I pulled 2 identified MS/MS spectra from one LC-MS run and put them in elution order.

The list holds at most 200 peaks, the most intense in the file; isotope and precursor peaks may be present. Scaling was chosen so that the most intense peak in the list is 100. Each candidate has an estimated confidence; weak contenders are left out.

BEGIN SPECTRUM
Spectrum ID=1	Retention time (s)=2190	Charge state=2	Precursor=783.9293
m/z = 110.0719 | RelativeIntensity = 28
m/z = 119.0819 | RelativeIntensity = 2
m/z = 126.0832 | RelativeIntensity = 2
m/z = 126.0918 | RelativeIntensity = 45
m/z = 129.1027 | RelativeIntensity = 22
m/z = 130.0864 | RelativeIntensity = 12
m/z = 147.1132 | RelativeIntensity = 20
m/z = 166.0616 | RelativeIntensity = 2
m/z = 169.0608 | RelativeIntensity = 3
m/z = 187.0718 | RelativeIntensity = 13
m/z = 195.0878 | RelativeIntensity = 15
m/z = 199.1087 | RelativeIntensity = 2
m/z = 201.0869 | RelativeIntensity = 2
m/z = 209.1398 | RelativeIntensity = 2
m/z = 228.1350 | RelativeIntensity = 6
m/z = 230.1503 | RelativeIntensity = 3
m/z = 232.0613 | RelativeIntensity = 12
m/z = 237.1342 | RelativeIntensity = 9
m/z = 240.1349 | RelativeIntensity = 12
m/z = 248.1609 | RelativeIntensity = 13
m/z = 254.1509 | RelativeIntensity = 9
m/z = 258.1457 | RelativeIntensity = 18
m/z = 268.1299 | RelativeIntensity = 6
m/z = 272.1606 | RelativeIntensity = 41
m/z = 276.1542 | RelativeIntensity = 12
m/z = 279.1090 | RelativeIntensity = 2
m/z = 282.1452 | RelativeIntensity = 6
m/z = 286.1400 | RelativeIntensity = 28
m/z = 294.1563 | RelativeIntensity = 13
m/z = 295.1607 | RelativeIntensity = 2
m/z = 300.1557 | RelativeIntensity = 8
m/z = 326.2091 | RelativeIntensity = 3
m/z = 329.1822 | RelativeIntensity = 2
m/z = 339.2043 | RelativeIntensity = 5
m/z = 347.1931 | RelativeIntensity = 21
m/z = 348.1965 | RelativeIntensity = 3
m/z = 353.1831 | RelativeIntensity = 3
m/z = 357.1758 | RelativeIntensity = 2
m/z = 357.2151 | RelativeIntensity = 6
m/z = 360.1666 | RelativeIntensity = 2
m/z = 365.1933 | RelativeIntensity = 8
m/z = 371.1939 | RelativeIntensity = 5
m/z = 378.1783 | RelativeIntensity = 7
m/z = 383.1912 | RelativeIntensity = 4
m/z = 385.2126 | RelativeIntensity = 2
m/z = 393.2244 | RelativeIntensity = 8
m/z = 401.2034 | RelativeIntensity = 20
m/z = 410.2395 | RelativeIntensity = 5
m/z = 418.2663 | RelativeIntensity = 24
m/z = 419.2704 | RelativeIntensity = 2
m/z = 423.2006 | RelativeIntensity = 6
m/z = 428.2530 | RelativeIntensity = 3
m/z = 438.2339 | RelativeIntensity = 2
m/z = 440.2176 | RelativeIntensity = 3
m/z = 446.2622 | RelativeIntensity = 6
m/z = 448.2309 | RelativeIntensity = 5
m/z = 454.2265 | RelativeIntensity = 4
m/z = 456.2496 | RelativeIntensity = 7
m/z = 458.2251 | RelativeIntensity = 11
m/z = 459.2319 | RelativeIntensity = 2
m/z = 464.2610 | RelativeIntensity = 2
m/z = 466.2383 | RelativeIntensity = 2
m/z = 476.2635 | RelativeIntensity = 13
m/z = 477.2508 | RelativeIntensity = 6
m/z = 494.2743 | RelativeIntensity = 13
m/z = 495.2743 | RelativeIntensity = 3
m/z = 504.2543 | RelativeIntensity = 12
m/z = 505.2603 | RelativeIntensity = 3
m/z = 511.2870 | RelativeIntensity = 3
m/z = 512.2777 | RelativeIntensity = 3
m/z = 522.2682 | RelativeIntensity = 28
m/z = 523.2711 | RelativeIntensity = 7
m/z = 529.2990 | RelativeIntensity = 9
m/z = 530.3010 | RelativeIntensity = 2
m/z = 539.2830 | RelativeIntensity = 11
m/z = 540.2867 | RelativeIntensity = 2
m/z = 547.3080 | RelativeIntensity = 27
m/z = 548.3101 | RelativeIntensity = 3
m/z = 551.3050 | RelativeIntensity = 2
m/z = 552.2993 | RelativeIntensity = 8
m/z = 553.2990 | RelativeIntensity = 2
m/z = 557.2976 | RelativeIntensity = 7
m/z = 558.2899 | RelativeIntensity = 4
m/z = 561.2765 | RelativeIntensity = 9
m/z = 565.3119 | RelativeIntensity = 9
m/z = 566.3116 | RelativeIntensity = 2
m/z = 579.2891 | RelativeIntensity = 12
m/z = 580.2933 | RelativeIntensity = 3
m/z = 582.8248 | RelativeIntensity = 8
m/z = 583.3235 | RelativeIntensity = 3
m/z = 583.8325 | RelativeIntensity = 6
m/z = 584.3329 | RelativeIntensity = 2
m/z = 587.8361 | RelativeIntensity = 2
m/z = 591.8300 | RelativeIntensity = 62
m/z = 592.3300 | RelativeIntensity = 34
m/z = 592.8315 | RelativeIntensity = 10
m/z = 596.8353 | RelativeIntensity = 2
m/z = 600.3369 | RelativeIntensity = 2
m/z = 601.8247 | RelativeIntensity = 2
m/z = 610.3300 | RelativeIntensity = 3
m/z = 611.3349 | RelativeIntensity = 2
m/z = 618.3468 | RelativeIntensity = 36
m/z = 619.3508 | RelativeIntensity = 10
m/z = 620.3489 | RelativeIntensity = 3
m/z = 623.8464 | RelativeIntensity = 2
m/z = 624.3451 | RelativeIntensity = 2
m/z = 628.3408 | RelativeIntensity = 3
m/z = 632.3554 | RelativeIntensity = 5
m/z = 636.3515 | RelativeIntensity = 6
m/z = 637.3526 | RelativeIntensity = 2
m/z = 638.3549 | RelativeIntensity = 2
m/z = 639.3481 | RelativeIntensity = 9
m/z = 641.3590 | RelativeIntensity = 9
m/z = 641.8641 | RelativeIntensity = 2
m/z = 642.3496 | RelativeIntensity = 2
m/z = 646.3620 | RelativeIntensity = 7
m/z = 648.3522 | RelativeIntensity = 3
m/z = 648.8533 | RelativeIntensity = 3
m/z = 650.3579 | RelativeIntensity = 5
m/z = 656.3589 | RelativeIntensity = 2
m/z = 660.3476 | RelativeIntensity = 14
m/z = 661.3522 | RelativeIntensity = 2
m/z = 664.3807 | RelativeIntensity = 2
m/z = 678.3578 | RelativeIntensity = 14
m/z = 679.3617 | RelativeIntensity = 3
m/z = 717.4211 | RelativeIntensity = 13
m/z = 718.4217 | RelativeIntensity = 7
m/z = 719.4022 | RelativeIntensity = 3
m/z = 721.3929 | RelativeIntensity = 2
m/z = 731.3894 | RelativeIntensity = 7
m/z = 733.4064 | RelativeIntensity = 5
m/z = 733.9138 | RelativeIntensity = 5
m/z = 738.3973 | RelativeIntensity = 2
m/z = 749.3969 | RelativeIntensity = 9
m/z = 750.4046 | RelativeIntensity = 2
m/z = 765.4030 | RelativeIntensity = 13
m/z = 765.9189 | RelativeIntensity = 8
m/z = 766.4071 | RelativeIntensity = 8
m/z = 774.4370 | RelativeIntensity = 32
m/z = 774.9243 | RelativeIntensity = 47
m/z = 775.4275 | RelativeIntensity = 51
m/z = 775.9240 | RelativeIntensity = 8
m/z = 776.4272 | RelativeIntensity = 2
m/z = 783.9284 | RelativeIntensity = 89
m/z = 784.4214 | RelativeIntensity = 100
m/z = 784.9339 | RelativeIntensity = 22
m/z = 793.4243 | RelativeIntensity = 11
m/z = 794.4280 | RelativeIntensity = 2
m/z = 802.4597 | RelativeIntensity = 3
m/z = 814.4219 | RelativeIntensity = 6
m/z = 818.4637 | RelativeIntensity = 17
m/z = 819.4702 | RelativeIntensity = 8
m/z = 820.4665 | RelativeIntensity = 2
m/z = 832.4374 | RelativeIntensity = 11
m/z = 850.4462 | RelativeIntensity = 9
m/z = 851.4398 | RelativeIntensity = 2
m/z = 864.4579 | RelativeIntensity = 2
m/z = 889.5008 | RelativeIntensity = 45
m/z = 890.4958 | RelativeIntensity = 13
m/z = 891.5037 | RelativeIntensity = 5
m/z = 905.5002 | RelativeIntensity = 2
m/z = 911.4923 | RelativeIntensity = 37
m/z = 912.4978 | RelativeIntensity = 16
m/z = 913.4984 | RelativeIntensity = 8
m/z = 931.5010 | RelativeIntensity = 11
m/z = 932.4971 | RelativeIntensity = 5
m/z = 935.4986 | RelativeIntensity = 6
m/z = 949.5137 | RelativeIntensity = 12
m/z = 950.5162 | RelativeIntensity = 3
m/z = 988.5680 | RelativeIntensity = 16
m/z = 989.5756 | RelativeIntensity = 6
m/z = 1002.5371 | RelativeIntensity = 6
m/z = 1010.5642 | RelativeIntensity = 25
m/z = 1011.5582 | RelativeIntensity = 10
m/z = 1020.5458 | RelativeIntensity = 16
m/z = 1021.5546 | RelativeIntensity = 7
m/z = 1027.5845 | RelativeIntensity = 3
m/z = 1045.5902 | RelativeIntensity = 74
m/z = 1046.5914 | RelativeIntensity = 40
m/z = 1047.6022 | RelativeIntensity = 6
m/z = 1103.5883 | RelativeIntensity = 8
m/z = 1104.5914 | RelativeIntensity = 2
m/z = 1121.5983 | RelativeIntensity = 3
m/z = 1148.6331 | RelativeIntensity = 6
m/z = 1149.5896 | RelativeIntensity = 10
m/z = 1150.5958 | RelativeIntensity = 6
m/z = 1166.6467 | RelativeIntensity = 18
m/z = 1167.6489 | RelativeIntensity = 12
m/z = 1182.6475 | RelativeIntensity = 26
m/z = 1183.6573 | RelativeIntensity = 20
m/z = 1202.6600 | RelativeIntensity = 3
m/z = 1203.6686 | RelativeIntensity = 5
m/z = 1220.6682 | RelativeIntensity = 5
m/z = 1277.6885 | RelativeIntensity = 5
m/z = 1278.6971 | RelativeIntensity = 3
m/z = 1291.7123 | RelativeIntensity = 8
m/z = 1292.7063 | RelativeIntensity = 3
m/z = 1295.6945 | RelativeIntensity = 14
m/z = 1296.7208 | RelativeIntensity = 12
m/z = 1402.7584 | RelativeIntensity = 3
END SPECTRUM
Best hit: [Acetyl]-TKEGVVHGVATVAEK (confidence 90%) or TK[Acetyl]EGVVHGVATVAEK (confidence 5%)
Localization is not certain.
Precursor error: +1.7 ppm
Backbone bonds with an ion: 13 of 14
Measured neutral mass: 1565.844 Da
Fragment matches (first sequence): 147.1132 = y1+, 276.1542 = y2+, 347.1931 = y3+, 446.2622 = y4+, 547.3080 = y5+, 618.3468 = y6+, 717.4211 = y7+, 774.4370 = y8+, 911.4923 = y9+, 456.2496 = y9++, 1010.5642 = y10+, 1166.6467 = y12+, 1295.6945 = y13+, 648.3522 = y13++, 272.1606 = b2+, 401.2034 = b3+, 458.2251 = b4+, 557.2976 = b5+, 656.3589 = b6+, 793.4243 = b7+, 850.4462 = b8+, 949.5137 = b9+, 1020.5458 = b10+, 1121.5983 = b11+, 1220.6682 = b12+, 1291.7123 = b13+, 646.3620 = b13++, 129.1027 = y1-H2O+, 130.0864 = y1-NH3+, 258.1457 = y2-H2O+, 329.1822 = y3-H2O+, 428.2530 = y4-H2O+, 529.2990 = y5-H2O+, 600.3369 = y6-H2O+, 1148.6331 = y12-H2O+, 1277.6885 = y13-H2O+, 639.3481 = y13-H2O++, 254.1509 = b2-H2O+, 383.1912 = b3-H2O+, 440.2176 = b4-H2O+, 539.2830 = b5-H2O+, 832.4374 = b8-H2O+, 931.5010 = b9-H2O+, 1002.5371 = b10-H2O+, 1103.5883 = b11-H2O+, 552.2993 = b11-H2O++, 1202.6600 = b12-H2O+, 601.8247 = b12-H2O++, 1402.7584 = b14-H2O+, 774.9243 = parent-H2O++, 775.4275 = parent-NH3++, 783.9284 = parent++, 169.0608 = EG-H2O internal, 187.0718 = EG internal, 195.0878 = HG internal, 201.0869 = AE internal, 209.1398 = VH-CO internal, 228.1350 = GVA internal, 237.1342 = VH internal, 268.1299 = EGV-H2O internal, 282.1452 = VAE-H2O internal, 286.1400 = EGV internal, 294.1563 = VHG internal, 300.1557 = VAE internal, 365.1933 = HGVA internal, 393.2244 = GVVH internal, 110.0719 = imm H, 295.1607 = VHG internal iso1, 348.1965 = y3+ iso1, 459.2319 = b4+ iso1, 530.3010 = y5-H2O+ iso1, 540.2867 = b5-H2O+ iso1, 548.3101 = y5+ iso1, 619.3508 = y6+ iso1, 620.3489 = y6+ iso2, 648.8533 = y13++ iso1, 718.4217 = y7+ iso1, 775.9240 = parent-NH3++ iso1, 776.4272 = parent-NH3++ iso2, 794.4280 = b7+ iso1, 912.4978 = y9+ iso1, 913.4984 = y9+ iso2, 932.4971 = b9-H2O+ iso1, 950.5162 = b9+ iso1, 1021.5546 = b10+ iso1, 1104.5914 = b11-H2O+ iso1, 1167.6489 = y12+ iso1, 1278.6971 = y13-H2O+ iso1, 1292.7063 = b13+ iso1

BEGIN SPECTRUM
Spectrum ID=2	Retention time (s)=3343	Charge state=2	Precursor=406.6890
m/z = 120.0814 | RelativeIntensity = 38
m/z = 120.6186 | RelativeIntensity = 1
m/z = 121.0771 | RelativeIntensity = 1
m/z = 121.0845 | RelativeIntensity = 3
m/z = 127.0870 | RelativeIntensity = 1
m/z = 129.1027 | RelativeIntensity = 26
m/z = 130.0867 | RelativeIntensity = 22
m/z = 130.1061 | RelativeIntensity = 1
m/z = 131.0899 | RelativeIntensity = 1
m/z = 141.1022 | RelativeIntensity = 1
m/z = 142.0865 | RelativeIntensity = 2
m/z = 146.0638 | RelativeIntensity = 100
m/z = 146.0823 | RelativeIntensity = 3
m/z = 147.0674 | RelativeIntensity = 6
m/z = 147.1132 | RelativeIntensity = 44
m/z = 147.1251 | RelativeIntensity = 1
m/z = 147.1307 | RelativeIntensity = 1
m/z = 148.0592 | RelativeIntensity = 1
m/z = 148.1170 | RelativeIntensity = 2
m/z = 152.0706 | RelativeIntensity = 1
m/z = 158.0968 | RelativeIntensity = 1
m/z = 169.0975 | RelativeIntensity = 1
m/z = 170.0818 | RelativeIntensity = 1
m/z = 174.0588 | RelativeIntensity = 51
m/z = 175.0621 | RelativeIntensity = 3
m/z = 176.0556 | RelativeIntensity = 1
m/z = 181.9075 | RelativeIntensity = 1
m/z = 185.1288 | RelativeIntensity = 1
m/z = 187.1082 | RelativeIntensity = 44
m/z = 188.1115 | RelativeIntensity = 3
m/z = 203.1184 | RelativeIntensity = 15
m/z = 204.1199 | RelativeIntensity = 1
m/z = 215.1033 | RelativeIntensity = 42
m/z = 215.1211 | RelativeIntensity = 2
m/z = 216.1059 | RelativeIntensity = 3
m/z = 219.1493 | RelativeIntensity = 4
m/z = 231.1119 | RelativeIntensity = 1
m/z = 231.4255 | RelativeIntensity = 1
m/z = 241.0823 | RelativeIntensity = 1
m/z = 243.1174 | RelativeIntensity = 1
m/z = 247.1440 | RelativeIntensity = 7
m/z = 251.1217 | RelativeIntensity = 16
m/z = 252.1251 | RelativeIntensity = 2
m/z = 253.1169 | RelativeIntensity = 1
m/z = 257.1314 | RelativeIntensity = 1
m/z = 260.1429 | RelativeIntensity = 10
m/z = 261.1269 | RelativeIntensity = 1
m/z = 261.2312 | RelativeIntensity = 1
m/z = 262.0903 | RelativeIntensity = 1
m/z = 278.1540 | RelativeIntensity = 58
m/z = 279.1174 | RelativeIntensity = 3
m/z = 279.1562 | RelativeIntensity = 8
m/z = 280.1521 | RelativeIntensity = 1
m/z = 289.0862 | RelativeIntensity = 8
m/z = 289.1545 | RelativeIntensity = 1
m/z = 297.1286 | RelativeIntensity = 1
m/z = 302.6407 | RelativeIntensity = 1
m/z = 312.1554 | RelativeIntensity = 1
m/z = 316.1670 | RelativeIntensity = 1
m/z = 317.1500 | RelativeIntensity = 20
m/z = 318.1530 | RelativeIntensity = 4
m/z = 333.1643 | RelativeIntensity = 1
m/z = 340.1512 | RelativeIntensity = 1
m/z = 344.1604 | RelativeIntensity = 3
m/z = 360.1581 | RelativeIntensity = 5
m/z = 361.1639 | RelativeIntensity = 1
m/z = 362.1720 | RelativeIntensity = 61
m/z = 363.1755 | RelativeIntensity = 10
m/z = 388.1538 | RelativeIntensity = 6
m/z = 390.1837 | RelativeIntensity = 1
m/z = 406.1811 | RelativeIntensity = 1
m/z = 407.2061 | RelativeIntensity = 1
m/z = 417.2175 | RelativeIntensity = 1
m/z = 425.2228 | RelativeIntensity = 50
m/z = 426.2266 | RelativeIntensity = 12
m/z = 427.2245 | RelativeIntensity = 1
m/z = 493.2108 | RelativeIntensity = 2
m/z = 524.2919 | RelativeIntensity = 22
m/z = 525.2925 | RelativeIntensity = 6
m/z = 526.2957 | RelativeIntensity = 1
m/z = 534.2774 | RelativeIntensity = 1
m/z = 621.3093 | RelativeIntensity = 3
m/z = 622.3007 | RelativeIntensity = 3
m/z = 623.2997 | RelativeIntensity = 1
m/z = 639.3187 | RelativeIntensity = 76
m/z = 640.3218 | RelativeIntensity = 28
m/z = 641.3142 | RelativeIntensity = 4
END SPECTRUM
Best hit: [Acetyl]-MDVFMK (confidence 99%)
Precursor error: +3.2 ppm
Backbone bonds with an ion: 5 of 5
Measured neutral mass: 811.363 Da
Fragment matches: 147.1132 = y1+, 278.1540 = y2+, 425.2228 = y3+, 524.2919 = y4+, 639.3187 = y5+, 174.0588 = b1+, 289.0862 = b2+, 388.1538 = b3+, 129.1027 = y1-H2O+, 130.0867 = y1-NH3+, 260.1429 = y2-H2O+, 261.1269 = y2-NH3+, 621.3093 = y5-H2O+, 146.0638 = a1+, 360.1581 = a3+, 187.1082 = DV-CO internal, 215.1033 = DV internal, 219.1493 = VF-CO internal, 247.1440 = VF internal, 251.1217 = FM-CO internal, 279.1174 = FM internal, 362.1720 = DVF internal, 493.2108 = DVFM internal, 120.0814 = imm F, 121.0845 = imm F iso1, 130.1061 = y1-H2O+ iso1, 131.0899 = y1-NH3+ iso1, 147.0674 = a1+ iso1, 175.0621 = b1+ iso1, 188.1115 = DV-CO internal iso1, 216.1059 = DV internal iso1, 252.1251 = FM-CO internal iso1, 279.1562 = y2+ iso1, 361.1639 = a3+ iso1, 363.1755 = DVF internal iso1, 426.2266 = y3+ iso1, 525.2925 = y4+ iso1, 526.2957 = y4+ iso2, 640.3218 = y5+ iso1

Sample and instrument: In terms of species, the sample is from Homo sapiens. Proteolysis was carried out with trypsin. Fragmentation was done with HCD.